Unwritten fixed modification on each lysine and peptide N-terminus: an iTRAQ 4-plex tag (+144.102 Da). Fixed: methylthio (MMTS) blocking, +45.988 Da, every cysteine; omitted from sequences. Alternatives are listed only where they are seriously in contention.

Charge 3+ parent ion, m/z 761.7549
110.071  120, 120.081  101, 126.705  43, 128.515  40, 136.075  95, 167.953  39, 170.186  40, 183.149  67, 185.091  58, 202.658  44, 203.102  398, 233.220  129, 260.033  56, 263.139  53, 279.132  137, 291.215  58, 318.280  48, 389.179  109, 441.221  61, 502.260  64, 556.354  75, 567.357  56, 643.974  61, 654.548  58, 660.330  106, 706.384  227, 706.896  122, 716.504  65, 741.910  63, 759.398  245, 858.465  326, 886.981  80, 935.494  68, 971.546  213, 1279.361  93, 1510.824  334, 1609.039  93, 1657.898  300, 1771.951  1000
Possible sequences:
- EDLTGVVLFVGHVFNPLVSP - 50%
- EDITGVVLFVGHVFNPLVSP - 50%
I/L variants: identical fragment masses.
Neutral mass: 2282.243 Da
Fragment assignments (top candidate):
y(2)	203.102
b(2)	389.179
b(3)	502.260
b(5)	660.330
b(6)	759.398
b(7)	858.465
b(8)	971.546
b(12)^2	706.384
b(13)	1510.824
b(14)	1657.898
b(15)	1771.951
y(2)-H2O	185.091
internal-FVGH	441.221
imm H	110.071
imm F	120.081

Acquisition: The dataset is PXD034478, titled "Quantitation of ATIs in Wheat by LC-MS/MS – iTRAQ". The study's record names Triticum aestivum and Triticum turgidum subsp. durum. The sample: material: wholemeal flour (grain); extract: total extractable protein (50% 1-propanol, Tris-HCl, DTT), tryptic peptides; itraq mix: control cultivar (114, 116) and ATI-silenced line (115, 117). The proteins had been digested by trypsin. The measurements were made on Q Exactive HF.